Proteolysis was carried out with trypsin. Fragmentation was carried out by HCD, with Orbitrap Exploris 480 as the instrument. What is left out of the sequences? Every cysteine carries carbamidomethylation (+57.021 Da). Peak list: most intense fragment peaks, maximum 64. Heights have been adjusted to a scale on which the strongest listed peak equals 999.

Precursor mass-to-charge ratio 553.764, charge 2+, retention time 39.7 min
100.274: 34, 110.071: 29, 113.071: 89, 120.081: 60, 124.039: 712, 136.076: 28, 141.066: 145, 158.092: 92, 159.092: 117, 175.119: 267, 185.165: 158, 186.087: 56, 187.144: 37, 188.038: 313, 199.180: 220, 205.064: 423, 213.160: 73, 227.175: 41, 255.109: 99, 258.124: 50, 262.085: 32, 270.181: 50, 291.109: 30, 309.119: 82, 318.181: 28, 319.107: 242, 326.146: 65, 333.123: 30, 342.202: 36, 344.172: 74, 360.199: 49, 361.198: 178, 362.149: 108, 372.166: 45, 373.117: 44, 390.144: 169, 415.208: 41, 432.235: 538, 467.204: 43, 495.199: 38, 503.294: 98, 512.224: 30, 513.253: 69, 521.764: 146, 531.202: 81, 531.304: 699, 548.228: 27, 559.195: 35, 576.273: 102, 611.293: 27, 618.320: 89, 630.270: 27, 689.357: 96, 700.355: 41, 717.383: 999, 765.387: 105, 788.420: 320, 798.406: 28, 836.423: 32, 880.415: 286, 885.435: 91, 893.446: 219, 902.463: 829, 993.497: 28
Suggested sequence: GM(ox)NAWVAWR, almost certain, 99%
PTMs: oxidation on M2
Calculated monoisotopic mass: 1105.5127 Da
Source protein: Lysozyme C (LYZ, P00698)
Location: 122-130
Species: Gallus gallus
Observed mass: 1105.513 Da
Stretches of unproven order: G1-M2
Explained peaks: y5 at 717.383, y7 at 902.463, y4 at 531.304, y3 at 432.235, b2 at 205.064, y6 at 788.420, y1 at 175.119, b3 at 319.107, y2 at 361.198, b4 at 390.144, prec-64^2 at 521.764, b2-64 at 141.066, W immonium at 159.092, a4 at 362.149, b3-64 at 255.109, y1-17 at 158.092, y7-17 at 885.435, y2-17 at 344.172, b4-64 at 326.146, int(NA) at 186.087, int(AW) at 258.124, int(NAW) at 372.166, b4-17 at 373.117, y5-17 at 700.355, y3-17 at 415.208, b5-17 at 559.195, int(M(ox)N) at 262.085, int(M(ox)NA) at 333.123, a3 at 291.109, b5-64 at 512.224, b6-64 at 611.293